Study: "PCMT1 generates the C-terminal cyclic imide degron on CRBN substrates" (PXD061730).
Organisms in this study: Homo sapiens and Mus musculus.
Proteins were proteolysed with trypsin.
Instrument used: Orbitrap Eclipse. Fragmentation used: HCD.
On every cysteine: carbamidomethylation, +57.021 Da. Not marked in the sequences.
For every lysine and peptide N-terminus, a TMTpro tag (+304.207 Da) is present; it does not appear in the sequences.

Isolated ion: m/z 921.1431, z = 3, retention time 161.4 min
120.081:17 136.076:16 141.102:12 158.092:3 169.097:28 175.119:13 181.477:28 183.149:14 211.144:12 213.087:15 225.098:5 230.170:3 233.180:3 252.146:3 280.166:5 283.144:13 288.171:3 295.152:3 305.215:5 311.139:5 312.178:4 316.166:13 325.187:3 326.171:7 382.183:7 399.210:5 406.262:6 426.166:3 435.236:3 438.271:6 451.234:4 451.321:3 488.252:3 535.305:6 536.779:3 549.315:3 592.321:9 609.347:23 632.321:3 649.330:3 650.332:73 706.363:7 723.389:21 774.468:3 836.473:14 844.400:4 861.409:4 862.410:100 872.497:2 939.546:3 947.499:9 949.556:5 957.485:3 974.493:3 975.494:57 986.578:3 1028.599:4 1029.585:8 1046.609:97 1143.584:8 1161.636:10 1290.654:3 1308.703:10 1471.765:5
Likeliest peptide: TEDPDLPAFYFDPLINPISHR
Certainty: 99%
PTMs: only the fixed ones; Molecular formula: C122[13C]7H190N28[15N]2O37; Monoisotopic mass: 2760.4084 Da; Mass error: -0.3 ppm; Intensity explained: 90%; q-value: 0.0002; Precursor neutral mass: 2760.407 Da; Residues the ladder does not order: P4-D5, P7-A8, P17-I18
Annotated peaks:
ion	m/z
y1	175.12
y2	312.18
y3	399.21
y5	609.35
y6	723.39
y7	836.47
y8	949.56
y9	1046.61
y10	1161.64
y11	1308.70
y12	1471.77
b1	406.26
b2	535.31
b3	650.33
b5	862.41
b6	975.49
b8	1143.58
b9	1290.65
y1-NH3	158.09
y2-NH3	295.15
y3-NH3	382.18
y5-NH3	592.32
y6-NH3	706.36
y9-H2O	1028.60
y9-NH3	1029.59
b3-H2O	632.32
b5-H2O	844.40
b6-H2O	957.49
a6	947.50
int(PA-CO)	141.10
int(PA)	169.10
int(LP-CO)	183.15
int(LP)	211.14
int(DP)	213.09
int(SH)	225.10
int(FY-CO)	283.14
int(FY)	311.14
int(PAF)	316.17
int(INP)	325.19
int(PDL)	326.17
int(YFD)	426.17
int(PISH)	435.24
int(PLIN)	438.27
immonium F	120.08
immonium Y	136.08
tag ion	305.22